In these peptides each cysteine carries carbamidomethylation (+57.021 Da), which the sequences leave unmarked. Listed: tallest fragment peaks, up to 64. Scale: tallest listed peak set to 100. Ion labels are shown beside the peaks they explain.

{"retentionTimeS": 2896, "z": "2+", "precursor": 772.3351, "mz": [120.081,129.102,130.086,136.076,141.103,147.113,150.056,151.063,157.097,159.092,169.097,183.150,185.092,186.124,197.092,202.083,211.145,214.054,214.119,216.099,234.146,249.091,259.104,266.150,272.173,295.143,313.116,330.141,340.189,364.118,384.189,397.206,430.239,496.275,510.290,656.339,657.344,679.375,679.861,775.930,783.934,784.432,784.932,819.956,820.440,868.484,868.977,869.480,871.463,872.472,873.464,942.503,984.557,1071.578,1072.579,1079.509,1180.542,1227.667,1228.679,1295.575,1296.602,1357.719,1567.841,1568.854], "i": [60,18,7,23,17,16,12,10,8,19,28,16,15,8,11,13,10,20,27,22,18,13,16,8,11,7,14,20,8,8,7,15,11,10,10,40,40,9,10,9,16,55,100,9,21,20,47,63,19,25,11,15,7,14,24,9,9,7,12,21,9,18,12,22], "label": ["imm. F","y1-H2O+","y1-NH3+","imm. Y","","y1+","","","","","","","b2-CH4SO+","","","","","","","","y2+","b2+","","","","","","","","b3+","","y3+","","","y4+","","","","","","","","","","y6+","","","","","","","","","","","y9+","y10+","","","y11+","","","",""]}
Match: TM[+15.9949]DTDGSYFLYSK
How sure: 0.99
Formula: C68H98N14O25S | Bond coverage: 8 of 12 | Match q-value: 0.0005 | Measured neutral mass: 1542.656 Da | Order not shown by the fragments: T1-M2, D5-S7, Y8-F9

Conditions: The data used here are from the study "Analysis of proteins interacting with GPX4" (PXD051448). Biological source: Homo sapiens. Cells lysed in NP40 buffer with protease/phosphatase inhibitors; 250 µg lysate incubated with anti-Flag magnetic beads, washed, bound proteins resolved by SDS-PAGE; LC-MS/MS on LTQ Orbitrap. Experimental condition: strain: A375; material: cell lysate; genotype: empty vector; extract: anti-Flag immunoprecipitation. The proteins had been digested by trypsin. Spectra from LTQ Orbitrap, fragmentation method HCD.